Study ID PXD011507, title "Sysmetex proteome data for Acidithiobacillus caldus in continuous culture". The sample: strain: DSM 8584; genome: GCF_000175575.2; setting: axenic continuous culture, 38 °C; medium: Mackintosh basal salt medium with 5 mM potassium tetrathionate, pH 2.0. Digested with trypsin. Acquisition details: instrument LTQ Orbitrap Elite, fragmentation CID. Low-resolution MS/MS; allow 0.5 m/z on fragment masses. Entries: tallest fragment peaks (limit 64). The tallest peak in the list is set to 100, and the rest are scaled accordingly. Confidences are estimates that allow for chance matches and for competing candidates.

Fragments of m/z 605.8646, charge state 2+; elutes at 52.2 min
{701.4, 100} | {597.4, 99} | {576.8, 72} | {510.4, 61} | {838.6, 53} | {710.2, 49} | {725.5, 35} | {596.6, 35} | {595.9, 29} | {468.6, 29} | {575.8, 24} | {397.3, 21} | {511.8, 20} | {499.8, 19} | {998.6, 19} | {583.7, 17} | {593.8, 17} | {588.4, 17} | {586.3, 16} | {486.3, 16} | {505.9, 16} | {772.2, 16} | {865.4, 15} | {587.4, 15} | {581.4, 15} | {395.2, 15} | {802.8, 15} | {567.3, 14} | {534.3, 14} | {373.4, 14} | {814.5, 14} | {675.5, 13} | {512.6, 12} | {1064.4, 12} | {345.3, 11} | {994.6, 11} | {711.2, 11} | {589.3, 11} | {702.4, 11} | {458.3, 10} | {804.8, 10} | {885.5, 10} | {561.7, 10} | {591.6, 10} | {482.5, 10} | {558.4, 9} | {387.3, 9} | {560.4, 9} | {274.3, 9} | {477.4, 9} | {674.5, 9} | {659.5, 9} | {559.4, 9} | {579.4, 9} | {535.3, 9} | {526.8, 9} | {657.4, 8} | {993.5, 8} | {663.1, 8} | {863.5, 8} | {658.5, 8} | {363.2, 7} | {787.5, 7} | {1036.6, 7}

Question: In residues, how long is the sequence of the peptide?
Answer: A total of 11 residues.

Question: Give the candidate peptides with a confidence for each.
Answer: SEGVLQPILVR, probability 99%

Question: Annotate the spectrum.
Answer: 387.3 y3, 597.4 y5, 725.5 y6, 363.2 y6²⁺, 838.6 y7, 994.6 y9, 373.4 b4, 486.3 b5, 1036.6 b10, 345.3 a4, 274.3 y2 or b3, 596.6 precursor-H2O²⁺

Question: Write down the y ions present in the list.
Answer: y3, y5, y6, y7 and y9.